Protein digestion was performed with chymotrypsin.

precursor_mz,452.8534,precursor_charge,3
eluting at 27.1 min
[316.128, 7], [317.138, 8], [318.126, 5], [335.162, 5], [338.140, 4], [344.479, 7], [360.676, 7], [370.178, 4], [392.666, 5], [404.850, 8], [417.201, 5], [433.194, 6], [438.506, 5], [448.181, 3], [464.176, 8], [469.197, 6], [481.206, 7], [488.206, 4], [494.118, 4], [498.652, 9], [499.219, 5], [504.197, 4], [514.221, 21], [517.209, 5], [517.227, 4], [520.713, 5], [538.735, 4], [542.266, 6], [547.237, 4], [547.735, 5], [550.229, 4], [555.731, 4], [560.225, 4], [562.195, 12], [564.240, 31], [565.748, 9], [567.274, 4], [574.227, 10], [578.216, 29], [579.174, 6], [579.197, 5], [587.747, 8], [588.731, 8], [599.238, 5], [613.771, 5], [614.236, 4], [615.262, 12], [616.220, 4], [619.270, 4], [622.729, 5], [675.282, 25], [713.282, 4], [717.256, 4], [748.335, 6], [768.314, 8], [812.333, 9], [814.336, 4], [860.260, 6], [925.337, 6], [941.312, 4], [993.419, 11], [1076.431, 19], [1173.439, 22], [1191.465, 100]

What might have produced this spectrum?
* RC(+57.02)M(+15.99)NPHYTDF [confident]

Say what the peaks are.
| m/z | ion |
|---|---|
| 317.138 | b2 |
| 338.140 | b5++ |
| 464.176 | b3 |
| 488.206 | b7++ |
| 514.221 | b4-CH4SO |
| 517.209 | int(HYTD) |
| 520.713 | y8++ |
| 578.216 | b4 |
| 675.282 | b5 |
| 748.335 | b6-CH4SO |
| 812.333 | b6 |
| 1076.431 | b8 |
| 1173.439 | b9-H2O |
| 1191.465 | b9 |

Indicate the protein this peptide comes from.
Shaggy-related protein kinase eta (ASK7, Q39011), residues 266 to 275 (other genes whose proteins hold it: 2).

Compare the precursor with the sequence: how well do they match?
The error is -0.2 ppm relative to the theoretical m/z of 452.8535.